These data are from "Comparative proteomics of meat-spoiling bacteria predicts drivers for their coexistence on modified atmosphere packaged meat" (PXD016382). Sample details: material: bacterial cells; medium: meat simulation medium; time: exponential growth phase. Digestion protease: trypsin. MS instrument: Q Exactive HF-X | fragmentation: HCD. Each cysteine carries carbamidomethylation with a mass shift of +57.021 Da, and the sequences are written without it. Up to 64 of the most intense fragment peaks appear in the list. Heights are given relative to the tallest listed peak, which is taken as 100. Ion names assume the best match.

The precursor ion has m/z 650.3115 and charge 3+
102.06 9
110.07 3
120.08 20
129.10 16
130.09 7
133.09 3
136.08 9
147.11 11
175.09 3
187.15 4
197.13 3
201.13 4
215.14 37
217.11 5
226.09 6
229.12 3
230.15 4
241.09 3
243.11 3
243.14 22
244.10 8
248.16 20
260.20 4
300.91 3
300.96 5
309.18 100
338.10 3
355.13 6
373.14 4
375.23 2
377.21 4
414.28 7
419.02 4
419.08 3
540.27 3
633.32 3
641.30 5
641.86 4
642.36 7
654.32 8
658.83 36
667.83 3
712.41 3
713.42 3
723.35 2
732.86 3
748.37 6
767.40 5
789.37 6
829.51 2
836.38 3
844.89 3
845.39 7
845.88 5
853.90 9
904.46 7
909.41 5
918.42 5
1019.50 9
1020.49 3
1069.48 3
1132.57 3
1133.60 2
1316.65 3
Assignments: 147.11 [y1 +K], 248.16 [y2 +T], 377.21 [y3 +E], 540.27 [y4 +Y], 654.32 [y5 +N], 904.46 [y7 +HL], 1019.50 [y8 +D], 1132.57 [y9 +L], 667.83 [y10 2+ +W(+15.99)], 789.37 [y12 2+ +NE], 853.90 [y13 2+ +E], 918.42 [y14 2+ +E], 243.14 [b2 +LE], 129.10 [y1-H2O], 130.09 [y1-NH3], 230.15 [y2-H2O], 1316.65 [y10-H2O], 658.83 [y10-H2O 2+], 723.35 [y11-H2O 2+], 844.89 [y13-H2O 2+], 909.41 [y14-H2O 2+], 215.14 [a2], 201.13 [int(LD-CO)], 226.09 [int(EN-H2O)], 229.12 [int(LD)], 244.10 [int(EN)], 355.13 [int(EEN-H2O)], 373.14 [int(EEN)], 102.06 [E immonium], 110.07 [H immonium], 136.08 [Y immonium], 845.39 [y13-H2O 2+ iso1]
Possible peptides:
- LEENEW(+15.99)LDHLNYETK (prob. 90%)
Bond coverage: 12 of 14
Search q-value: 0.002
Protein's organism: Carnobacterium maltaromaticum
Measured neutral mass: 1947.913 Da
Residues whose order the peaks leave open: N4-E5, H9-L10